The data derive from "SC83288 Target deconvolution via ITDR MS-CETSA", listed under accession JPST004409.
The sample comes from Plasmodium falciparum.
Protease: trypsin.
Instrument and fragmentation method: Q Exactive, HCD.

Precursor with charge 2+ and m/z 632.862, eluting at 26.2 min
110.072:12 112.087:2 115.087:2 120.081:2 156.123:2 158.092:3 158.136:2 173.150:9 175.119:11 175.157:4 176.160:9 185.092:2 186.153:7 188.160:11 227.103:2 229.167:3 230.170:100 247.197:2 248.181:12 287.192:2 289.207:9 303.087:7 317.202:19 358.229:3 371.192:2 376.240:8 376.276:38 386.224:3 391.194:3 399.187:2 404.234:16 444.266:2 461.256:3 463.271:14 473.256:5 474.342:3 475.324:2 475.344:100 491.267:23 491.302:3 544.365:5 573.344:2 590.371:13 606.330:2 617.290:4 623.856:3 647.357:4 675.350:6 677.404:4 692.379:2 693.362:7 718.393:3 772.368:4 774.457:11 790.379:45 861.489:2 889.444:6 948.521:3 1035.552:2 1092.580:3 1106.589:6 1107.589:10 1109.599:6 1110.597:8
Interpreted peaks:
  376.276 y1
  475.344 y2
  590.371 y3
  677.404 y4
  774.457 y5
  861.489 y6
  948.521 y7
  317.202 b1
  404.234 b2
  491.267 b3
  675.350 b5
  790.379 b6
  889.444 b7
  573.344 y3-NH3
  386.224 b2-H2O
  473.256 b3-H2O
  772.368 b6-H2O
  289.207 a1
  376.240 a2
  463.271 a3
  647.357 a5
  623.856 parent-H2O²⁺
  185.092 SP internal
  399.187 PSN(deam)V internal
  230.170 intact tag
Match: (tmt)-SSSPSN(deam)VK(tmt), probability 0.99
Chemical formula: C48[13C]8H95N11[15N]2O19; Share of listed intensity explained: 71%; Backbone bonds with an ion: 7 of 7; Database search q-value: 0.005; Neutral mass: 1263.709 Da; Residues whose order the peaks leave open: none